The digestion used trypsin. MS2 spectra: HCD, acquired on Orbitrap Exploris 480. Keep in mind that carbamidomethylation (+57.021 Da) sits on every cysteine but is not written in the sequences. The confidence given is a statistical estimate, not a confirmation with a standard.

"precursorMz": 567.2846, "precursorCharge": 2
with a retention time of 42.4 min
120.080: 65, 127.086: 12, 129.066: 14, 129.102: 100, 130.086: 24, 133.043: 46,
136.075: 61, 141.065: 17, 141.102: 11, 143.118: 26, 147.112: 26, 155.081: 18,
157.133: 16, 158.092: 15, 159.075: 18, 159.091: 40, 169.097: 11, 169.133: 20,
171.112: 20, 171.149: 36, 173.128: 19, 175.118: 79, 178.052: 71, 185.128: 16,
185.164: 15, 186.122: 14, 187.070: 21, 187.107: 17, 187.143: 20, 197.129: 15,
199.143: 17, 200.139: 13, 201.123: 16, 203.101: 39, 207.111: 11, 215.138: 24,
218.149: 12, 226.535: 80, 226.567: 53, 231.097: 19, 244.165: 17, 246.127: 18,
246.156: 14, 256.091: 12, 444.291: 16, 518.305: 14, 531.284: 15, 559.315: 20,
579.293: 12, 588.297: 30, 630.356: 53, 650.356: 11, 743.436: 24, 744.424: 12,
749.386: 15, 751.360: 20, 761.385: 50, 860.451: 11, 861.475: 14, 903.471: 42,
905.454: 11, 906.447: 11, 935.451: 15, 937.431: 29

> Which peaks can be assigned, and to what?
mz,ion
175.118,y1 +R
246.156,y2 +A
444.291,y4 +VV
559.315,y5 +D
630.356,y6 +A
743.436,y7 +L
903.471,y8 +C
231.097,b2 +TE
158.092,y1-NH3
203.101,a2
133.043,immonium C(cam)

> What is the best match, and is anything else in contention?
TECLADVVAR
Posterior probability: 99%